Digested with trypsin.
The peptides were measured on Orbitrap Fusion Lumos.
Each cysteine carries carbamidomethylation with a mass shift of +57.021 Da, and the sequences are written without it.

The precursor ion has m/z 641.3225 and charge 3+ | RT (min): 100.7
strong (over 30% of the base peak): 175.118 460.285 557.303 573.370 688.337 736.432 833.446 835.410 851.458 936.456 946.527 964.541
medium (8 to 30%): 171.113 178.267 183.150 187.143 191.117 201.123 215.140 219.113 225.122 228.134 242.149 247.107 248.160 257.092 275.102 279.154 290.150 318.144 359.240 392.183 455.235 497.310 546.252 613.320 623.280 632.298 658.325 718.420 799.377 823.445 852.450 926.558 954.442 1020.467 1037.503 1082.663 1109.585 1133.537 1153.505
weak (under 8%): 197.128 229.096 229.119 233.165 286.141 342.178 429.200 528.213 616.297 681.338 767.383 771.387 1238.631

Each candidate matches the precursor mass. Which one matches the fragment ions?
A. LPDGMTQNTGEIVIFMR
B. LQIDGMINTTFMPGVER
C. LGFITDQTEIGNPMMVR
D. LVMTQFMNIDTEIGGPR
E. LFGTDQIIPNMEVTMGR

Pick B, LQIDGMINTTFMPGVER.

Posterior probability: 99%
Peak annotations: 557.303 y5, 835.410 y7, 688.337 y6, 936.456 y8, 175.118 y1, 242.149 b2, 1133.537 y10-H2O, 1037.503 y9, 658.325 b6, 279.154 y5++, 1020.467 y9-NH3, 225.122 b2-NH3, 286.141 internal IDG